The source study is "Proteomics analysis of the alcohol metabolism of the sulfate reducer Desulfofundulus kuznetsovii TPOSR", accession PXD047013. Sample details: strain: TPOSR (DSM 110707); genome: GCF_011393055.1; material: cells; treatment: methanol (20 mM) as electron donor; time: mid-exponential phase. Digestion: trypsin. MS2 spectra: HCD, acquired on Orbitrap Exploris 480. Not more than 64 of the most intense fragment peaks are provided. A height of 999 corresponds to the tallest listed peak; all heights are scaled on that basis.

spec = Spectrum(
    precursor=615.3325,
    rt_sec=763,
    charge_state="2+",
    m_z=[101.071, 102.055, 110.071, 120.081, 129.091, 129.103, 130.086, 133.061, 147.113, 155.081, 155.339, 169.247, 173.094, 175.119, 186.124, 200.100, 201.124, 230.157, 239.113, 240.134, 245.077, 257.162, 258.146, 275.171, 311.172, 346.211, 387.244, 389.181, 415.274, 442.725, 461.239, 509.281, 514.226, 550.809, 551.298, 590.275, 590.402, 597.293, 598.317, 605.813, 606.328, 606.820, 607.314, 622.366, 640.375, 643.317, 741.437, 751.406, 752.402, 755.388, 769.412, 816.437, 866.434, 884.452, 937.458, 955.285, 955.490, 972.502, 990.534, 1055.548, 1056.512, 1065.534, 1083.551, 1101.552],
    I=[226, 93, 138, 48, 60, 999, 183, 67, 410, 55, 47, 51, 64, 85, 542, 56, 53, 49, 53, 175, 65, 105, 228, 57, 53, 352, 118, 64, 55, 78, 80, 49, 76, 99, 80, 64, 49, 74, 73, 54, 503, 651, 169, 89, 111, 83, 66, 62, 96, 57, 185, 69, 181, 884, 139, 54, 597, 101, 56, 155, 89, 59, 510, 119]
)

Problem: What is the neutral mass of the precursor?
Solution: A neutral mass of 1228.650 Da follows from (m/z − 1.00728) × 2.

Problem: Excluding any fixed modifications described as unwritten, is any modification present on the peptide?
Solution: None to report.

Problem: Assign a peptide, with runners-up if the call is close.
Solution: EAGRLLEDAQK - 99%

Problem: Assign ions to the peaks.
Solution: 129.103 (y1-H2O), 884.452 (b8), 606.820 (prec-NH3^2), 955.490 (b9), 1083.551 (b10), 606.328 (prec-H2O^2), 147.113 (y1), 346.211 (y3), 258.146 (y2-NH3), 101.071 (Q immonium), 769.412 (b7), 130.086 (y1-NH3), 866.434 (b8-H2O), 1055.548 (a10), 937.458 (b9-H2O), 640.375 (b6), 257.162 (y2-H2O), 550.809 (y10^2), 752.402 (b7-NH3), 102.055 (a1), 622.366 (b6-H2O), 461.239 (y4), 442.725 (b8^2), 816.437 (y7), 245.077 (internal ED), 173.094 (a2), 590.275 (y5), 751.406 (b7-H2O), 1065.534 (b10-H2O), 275.171 (y2), 509.281 (b5-H2O)

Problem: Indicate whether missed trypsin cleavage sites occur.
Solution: The number of missed sites is 1: after R4.

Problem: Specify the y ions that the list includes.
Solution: y1, y2, y3, y4, y5, y7 and y10.

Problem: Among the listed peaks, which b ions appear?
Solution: b6, b7, b8, b9 and b10.

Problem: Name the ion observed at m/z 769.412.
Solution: m/z 769.412 is due to b7, that is, the first 7 residues (EAGRLLE), charge 1+.